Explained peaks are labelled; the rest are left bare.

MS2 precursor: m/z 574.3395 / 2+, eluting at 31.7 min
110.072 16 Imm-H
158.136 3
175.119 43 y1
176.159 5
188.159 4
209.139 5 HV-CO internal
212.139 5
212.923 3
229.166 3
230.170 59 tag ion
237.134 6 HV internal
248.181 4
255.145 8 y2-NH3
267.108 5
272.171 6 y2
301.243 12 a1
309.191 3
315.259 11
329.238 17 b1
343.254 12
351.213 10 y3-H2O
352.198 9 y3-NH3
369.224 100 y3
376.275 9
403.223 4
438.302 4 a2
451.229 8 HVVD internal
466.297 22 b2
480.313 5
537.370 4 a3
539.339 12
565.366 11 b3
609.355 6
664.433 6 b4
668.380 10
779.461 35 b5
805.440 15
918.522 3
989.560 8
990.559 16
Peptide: [TMT6plex]-VHVVDPPR, 99%
PTMs: a TMT 6/10/11-plex tag on the N-terminus; Molecular formula: C49[13C]4H87N14[15N]O13; Theoretical neutral mass: 1146.6712 Da; Error: -5.9 ppm; Explained intensity: 72%; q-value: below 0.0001; Protein's organism: Equus caballus

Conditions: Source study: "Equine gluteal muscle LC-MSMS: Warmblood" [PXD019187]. The sample was obtained from Equus caballus. The study asks which molecular changes drive myofibrillar myopathy (MFM) in Warmblood horses. Gluteus medius biopsies from 5 MFM and 4 control Warmblood horses were profiled by TMT10 quantitative proteomics alongside a separate mRNA-seq dataset. Snap-frozen gluteal muscle in RIPA buffer; FASP trypsin digest; C18 desalting; TMT10 labelling, pooled; OFFGEL fractionation into 12 fractions; EASY-nLC 1200 C18 nano-LC; Q Exactive HF-X, top 20 HCD. Sample details: strain: Warmblood; material: gluteus medius muscle; mixed groups: myofibrillar myopathy and control horses in one TMT10 set; extract: RIPA buffer protein extract, tryptic peptides. The proteins were cleaved with trypsin.